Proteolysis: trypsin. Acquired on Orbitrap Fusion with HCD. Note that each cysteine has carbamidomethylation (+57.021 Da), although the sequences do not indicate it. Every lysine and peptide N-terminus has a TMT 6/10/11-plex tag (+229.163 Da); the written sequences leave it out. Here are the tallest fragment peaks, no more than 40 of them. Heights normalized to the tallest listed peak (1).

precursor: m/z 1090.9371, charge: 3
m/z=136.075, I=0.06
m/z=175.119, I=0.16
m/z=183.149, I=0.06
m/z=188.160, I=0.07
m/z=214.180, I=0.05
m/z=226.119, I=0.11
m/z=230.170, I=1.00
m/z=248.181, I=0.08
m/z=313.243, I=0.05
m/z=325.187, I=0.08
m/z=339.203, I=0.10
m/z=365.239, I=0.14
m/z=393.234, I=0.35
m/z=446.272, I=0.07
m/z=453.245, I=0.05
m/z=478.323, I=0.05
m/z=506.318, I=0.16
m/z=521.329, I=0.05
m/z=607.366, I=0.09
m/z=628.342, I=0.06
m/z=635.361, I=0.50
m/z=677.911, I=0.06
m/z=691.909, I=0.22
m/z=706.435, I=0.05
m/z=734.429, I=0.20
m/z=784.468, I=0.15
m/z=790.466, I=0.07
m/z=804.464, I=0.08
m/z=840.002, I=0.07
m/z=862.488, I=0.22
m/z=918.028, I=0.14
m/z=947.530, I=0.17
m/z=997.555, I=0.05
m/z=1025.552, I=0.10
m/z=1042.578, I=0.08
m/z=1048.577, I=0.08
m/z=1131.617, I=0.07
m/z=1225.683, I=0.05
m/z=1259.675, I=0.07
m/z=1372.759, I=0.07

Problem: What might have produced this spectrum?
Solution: YLEVQYKPQVQIQM[+15.9949]TYPLQGLTR, very high

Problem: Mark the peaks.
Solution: 175.12 (y1); 446.27 (y4); 784.47 (y7); 947.53 (y8); 1048.58 (y9); 393.23 (b1); 506.32 (b2); 635.36 (b3); 734.43 (b4); 862.49 (b5); 1025.55 (b6); 691.91 (b7++); 804.46 (b9++); 918.03 (b11++); 1131.62 (y10-CH4SO); 1259.68 (y11-CH4SO); 1372.76 (y12-CH4SO); 365.24 (a1); 478.32 (a2); 607.37 (a3); 706.44 (a4); 997.56 (a6); 226.12 (int. PQ); 325.19 (int. PQV); 339.20 (int. PLQ); 453.25 (int. PQVQ); 521.33 (int. YK); 136.08 (immonium Y); 230.17 (tag ion)

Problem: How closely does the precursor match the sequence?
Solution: Theoretical m/z = 1090.9369, thus error = +0.2 ppm.

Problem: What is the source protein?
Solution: Cell adhesion molecule 1 (Cadm1, Q6AYP5), residues 239 to 261.

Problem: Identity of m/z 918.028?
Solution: The peak at m/z 918.028 belongs to b11++, i.e. the first 11 residues (YLEVQYKPQVQ), charge 2+.

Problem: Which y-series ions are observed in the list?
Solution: y1, y4, y7, y8 and y9.